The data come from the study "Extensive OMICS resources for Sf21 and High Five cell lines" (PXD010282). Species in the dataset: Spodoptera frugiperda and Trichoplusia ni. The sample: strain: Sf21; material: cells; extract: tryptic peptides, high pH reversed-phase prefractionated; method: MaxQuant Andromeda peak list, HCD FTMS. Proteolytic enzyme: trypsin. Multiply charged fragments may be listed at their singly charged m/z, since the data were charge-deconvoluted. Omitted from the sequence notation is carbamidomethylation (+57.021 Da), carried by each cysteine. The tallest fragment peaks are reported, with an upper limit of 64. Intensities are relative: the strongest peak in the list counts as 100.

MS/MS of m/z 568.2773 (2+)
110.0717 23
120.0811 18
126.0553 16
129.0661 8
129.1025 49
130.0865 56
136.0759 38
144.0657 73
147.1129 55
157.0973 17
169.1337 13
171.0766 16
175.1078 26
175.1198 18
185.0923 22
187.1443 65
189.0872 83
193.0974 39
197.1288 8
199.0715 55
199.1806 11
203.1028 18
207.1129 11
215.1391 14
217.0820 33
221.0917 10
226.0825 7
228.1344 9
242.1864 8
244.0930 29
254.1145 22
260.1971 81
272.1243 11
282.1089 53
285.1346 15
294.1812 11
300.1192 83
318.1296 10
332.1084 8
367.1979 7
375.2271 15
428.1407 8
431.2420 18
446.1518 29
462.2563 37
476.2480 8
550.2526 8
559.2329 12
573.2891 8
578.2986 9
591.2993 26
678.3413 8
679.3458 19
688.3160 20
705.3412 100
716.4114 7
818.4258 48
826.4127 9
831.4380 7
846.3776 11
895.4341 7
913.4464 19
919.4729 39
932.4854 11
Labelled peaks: 147.1129 -> y(1) +K | 260.1971 -> y(2) +L | 375.2271 -> y(3) +D | 462.2563 -> y(4) +S | 591.2993 -> y(5) +E | 705.3412 -> y(6) +N | 818.4258 -> y(7) +L | 919.4729 -> y(8) +T | 217.0820 -> b(2) +DT | 318.1296 -> b(3) +T | 129.1025 -> y(1)-H2O | 130.0865 -> y(1)-NH3 | 242.1864 -> y(2)-H2O | 573.2891 -> y(5)-H2O | 688.3160 -> y(6)-NH3 | 199.0715 -> b(2)-H2O | 300.1192 -> b(3)-H2O | 189.0872 -> a(2) | 175.1078 -> internal TT-CO | 185.0923 -> internal TT-H2O | 187.1443 -> internal TL-CO | 197.1288 -> internal TL-H2O | 203.1028 -> internal TT | 215.1391 -> internal TL | 226.0825 -> internal NE-H2O | 228.1344 -> internal LN | 244.0930 -> internal NE | 332.1084 -> internal ESD | 446.1518 -> internal NESD
Leading candidate: DTTLNESDLK (confidence 99%)
PTMs: none; Molecular formula: C46H78N12O21; Calculated monoisotopic mass: 1134.5404 Da; Precursor error: -0.4 ppm; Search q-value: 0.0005; Observed mass: 1134.540 Da; Order not fixed by the main ion series: D1-T2